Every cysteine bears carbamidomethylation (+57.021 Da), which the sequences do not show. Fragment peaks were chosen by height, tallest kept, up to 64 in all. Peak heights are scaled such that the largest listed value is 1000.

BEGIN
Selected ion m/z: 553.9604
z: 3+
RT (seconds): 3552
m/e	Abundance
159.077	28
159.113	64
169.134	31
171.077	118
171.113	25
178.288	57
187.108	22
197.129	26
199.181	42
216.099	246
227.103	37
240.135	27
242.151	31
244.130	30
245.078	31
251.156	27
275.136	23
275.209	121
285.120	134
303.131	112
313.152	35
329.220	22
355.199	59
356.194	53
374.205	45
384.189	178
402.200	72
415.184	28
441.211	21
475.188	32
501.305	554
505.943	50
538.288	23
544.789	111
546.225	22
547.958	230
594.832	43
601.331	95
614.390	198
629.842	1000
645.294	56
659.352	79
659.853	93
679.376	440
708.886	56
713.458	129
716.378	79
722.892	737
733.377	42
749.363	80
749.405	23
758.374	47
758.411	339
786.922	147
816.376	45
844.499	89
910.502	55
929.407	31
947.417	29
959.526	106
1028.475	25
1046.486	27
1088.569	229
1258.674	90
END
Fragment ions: none made
Candidate: unassigned

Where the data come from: Source organism: Escherichia coli. Sample conditions: fraction: peptide SEC fraction 10. The protease here was trypsin. Acquisition details: instrument Orbitrap Fusion Lumos, fragmentation HCD.